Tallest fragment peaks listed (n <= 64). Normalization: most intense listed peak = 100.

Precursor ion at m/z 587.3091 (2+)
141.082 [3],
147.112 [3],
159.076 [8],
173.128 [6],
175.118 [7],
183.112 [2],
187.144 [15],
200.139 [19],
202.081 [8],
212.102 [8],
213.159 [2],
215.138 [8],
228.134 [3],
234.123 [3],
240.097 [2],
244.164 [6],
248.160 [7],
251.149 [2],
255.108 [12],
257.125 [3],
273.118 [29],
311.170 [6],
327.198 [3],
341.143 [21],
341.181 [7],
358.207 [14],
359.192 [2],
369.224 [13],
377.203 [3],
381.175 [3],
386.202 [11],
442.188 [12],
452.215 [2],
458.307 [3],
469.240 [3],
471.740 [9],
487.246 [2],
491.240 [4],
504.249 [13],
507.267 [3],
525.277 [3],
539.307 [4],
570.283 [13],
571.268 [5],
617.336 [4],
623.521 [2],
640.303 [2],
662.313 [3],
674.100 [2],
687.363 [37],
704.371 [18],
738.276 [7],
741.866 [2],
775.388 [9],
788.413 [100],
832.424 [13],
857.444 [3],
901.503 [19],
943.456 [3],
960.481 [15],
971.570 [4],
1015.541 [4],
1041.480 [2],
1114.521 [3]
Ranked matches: {"ASNITVPNETK": "99%"}
Mods: none; Molecular formula: C49H84N14O19; Calculated monoisotopic mass: 1172.6037 Da; Precursor error: -0.1 ppm; Share of listed intensity explained: 66%
Fragment matches: 147.112 y1; 248.160 y2; 377.203 y3; 491.240 y4; 687.363 y6; 788.413 y7; 901.503 y8; 1015.541 y9; 159.076 b2; 273.118 b3; 386.202 b4; 487.246 b5; 359.192 y3-H2O; 570.283 y5-H2O; 571.268 y5-NH3; 255.108 b3-H2O; 469.240 b5-H2O; 358.207 a4; 187.144 int IT-CO; 200.139 int NI-CO; 202.081 int SN; 212.102 int PN; 215.138 int IT; 228.134 int NI; 311.170 int VPN; 341.143 int PNE; 442.188 int PNET

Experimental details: Origin (species): Arabidopsis thaliana. Protease for the digest: trypsin.